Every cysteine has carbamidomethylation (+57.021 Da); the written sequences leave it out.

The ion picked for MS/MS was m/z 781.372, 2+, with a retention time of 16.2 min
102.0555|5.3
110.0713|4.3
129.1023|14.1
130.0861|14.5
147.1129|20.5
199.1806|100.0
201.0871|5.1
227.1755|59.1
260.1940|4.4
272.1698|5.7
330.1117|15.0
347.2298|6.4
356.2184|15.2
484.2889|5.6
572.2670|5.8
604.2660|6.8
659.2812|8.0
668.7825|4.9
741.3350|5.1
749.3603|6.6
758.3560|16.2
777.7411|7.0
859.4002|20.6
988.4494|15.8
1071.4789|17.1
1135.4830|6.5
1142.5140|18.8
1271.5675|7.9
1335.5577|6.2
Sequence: LLEAM(+15.99)ETCNHSLK - 99%
Modified residues: oxidation on M5
Bond coverage: 10 of 12
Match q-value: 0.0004
From protein: 5'-3' exoribonuclease 1 (XRN1, Q8IZH2)
Residues: 574-586
Species: Homo sapiens
Precursor neutral mass: 1560.729 Da
Residues the ladder does not order: C8-N9
Peaks accounted for:
| m/z | ion |
|---|---|
| 147.1129 | y1 |
| 260.1940 | y2 |
| 347.2298 | y3 |
| 484.2889 | y4 |
| 758.3560 | y6 |
| 859.4002 | y7 |
| 988.4494 | y8 |
| 1135.4830 | y9 |
| 1335.5577 | y11 |
| 227.1755 | b2 |
| 356.2184 | b3 |
| 129.1023 | y1-H2O |
| 130.0861 | y1-NH3 |
| 741.3350 | y6-NH3 |
| 1271.5675 | y11-CH4SO |
| 659.2812 | y11-H2O^2+ |
| 199.1806 | a2 |
| 201.0871 | internal EA |
| 102.0555 | E immonium |
| 110.0713 | H immonium |

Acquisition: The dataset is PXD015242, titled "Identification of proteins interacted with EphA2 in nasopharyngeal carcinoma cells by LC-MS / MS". The sample was obtained from Homo sapiens. NP-40 lysates of 5-8F cells; anti-EphA2 co-immunoprecipitation with Protein G-Sepharose; SDS-PAGE with Coomassie staining; gel bands excised and in-gel trypsin digested; nanoLC-MS/MS on Q Exactive; Mascot search against Swiss-Prot human. The sample: strain: 5-8F nasopharyngeal carcinoma cell line; material: cell lysate; health: nasopharyngeal carcinoma; extract: anti-EphA2 co-immunoprecipitate, SDS-PAGE in-gel tryptic digest. Digestion protease: trypsin. Fragmentation by HCD; spectra measured on Q Exactive.